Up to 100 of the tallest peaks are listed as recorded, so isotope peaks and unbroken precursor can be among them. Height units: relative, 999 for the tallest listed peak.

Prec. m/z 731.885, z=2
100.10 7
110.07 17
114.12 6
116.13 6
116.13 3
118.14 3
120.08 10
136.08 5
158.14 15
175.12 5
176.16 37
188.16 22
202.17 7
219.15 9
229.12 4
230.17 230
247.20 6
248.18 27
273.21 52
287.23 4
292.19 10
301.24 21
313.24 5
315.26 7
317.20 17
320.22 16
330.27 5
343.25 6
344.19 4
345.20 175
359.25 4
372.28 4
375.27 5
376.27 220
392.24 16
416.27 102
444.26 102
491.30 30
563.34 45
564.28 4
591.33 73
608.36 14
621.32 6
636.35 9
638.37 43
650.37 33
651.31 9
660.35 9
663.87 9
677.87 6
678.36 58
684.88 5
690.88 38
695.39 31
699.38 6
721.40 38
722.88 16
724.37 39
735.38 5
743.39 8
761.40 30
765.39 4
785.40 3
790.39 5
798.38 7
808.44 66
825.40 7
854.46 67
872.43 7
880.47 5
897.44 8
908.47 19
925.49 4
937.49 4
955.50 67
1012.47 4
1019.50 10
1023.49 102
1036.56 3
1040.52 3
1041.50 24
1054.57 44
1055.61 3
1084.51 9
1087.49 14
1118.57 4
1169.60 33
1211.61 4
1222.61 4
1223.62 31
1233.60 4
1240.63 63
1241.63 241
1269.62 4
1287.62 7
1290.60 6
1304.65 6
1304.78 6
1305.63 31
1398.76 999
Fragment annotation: 376.27 [y1+ +K(tmt)], 491.30 [y2+ +D], 638.37 [y3+ +F], 785.40 [y4+ +M(ox)], 872.43 [y5+ +S], 1019.50 [y6+ +F], 1118.57 [y7+ +V], 345.20 [b1+ +(tmt)-D], 444.26 [b2+ +V], 591.33 [b3+ +F], 678.36 [b4+ +S], 825.40 [b5+ +M(ox)], 1087.49 [b7+ +FD], 359.25 [y1-NH3+], 721.40 [y4-CH4SO+], 808.44 [y5-CH4SO+], 955.50 [y6-CH4SO+], 1054.57 [y7-CH4SO+], 660.35 [b4-H2O+], 761.40 [b5-CH4SO+], 908.47 [b6-CH4SO+], 1023.49 [b7-CH4SO+], 317.20 [a1+], 416.27 [a2+], 563.34 [a3+], 650.37 [a4+], 722.88 [parent-H2O++], 120.08 [imm(F)], 230.17 [tag ion]
ID: (tmt)-DVFSM(ox)FDK(tmt), 0.99
PTMs: a TMT 6/10/11-plex tag on the N-terminus, oxidation on M5 and a TMT 6/10/11-plex tag on K8
Molecular formula: C61[13C]8H105N11[15N]2O19S
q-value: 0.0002
Protein match: EF-hand domain-containing protein (NEMVEDRAFT_v1g247005, A7SRU9)
Position in protein: 11-18
Species: Nematostella vectensis

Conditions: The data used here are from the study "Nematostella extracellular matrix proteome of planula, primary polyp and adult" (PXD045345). The sample was taken from Nematostella vectensis. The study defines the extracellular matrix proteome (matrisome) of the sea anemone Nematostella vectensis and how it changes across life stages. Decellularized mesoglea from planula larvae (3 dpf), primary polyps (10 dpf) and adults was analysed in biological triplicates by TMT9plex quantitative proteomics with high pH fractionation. Recorded for this sample: material: decellularized mesoglea (extracellular matrix). Proteolysis: trypsin. Recorded on Q Exactive.